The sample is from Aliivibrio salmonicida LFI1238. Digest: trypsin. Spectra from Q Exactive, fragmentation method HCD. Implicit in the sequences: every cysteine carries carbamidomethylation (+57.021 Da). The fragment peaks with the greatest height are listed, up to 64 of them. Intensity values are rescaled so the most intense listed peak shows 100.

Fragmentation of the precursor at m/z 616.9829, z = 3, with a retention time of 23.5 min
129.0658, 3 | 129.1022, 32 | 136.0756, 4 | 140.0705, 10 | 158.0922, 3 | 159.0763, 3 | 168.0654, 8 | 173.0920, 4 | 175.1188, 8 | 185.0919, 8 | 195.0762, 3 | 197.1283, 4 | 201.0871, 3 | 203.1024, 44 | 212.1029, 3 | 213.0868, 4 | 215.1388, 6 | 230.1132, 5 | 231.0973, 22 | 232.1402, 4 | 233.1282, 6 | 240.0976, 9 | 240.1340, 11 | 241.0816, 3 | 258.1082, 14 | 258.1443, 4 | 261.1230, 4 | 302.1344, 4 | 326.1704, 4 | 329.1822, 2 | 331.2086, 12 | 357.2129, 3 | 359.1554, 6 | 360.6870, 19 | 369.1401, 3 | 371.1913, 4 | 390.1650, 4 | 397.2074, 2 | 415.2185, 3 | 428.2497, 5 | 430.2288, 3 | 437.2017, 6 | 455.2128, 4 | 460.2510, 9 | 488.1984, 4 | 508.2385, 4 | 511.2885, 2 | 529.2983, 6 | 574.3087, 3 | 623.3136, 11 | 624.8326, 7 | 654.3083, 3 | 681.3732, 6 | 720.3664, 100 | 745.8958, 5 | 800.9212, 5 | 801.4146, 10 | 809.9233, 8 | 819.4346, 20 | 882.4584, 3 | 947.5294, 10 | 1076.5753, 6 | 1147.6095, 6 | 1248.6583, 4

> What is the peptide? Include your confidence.
TEQELTAEKVPYEVGR, firm

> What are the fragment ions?
136.0756 [Y immonium], 158.0922 [y1-NH3], 173.0920 [internal-TA], 175.1188 [y1], 197.1283 [internal-VP], 201.0871 [internal-AE], 203.1024 [a2], 213.0868 [b2-H2O], 215.1388 [internal-LT], 230.1132 [internal-EQ-CO], 231.0973 [b2], 232.1402 [y2], 233.1282 [internal-PY-CO], 240.0976 [internal-EQ-H2O], 240.1340 [internal-EK-H2O], 258.1082 [internal-EQ], 258.1443 [internal-EK], 261.1230 [internal-PY], 302.1344 [internal-TAE], 329.1822 [internal-AEK], 331.2086 [y3], 357.2129 [internal-EKV], 359.1554 [b3], 360.6870 [y6^2+], 371.1913 [internal-QEL], 390.1650 [internal-PYE], 415.2185 [internal-ELTA], 428.2497 [internal-AEKV], 430.2288 [internal-TAEK], 460.2510 [y4], 488.1984 [b4], 574.3087 [y10^2+], 623.3136 [y5], 624.8326 [y11^2+], 681.3732 [y12^2+], 720.3664 [y6], 745.8958 [y13^2+], 800.9212 [y14-H2O^2+], 809.9233 [y14^2+], 819.4346 [y7], 947.5294 [y8], 1076.5753 [y9], 1147.6095 [y10], 1248.6583 [y11]

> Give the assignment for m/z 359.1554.
Assignment for m/z 359.1554: b3, i.e. the first 3 residues (TEQ), charge 1+.

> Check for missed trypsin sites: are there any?
Missed after K9; count 1.

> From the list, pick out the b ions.
b2, b3 and b4.